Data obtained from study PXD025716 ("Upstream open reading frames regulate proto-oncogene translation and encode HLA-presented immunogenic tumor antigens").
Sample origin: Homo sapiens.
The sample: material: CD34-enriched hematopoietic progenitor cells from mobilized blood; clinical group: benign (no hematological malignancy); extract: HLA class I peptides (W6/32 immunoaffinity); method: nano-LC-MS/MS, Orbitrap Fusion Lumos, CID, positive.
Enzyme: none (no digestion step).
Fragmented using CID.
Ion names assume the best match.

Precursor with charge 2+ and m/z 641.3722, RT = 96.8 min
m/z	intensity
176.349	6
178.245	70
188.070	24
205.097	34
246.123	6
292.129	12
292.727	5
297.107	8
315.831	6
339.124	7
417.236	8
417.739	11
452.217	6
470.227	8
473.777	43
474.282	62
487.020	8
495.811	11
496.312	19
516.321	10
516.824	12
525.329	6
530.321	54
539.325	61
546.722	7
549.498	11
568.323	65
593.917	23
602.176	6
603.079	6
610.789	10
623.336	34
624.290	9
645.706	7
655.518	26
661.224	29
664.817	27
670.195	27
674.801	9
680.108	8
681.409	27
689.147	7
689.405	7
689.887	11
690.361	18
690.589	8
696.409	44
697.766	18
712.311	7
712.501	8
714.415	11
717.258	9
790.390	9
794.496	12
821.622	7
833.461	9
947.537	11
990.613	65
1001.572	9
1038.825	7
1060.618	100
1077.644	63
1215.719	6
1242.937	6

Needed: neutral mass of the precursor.
First m/z − 1.00728, then × 2: 1280.730 Da.

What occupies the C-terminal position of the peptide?
W = tryptophan.

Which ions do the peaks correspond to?
y1 205.097
b2 292.129
b7-H2O²⁺ 417.236
b8-H2O²⁺ 473.777
y8²⁺ 495.811
b9-H2O²⁺ 530.321
b9²⁺ 539.325
y4 568.323
y5 681.409
b6-H2O 696.409
b6 714.415
y6 794.496
b7-H2O 833.461
b8-NH3 947.537
y8 990.613
b9-NH3 1060.618
b9 1077.644

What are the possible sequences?
QYPVIIHLIW
Estimated probability: 0.99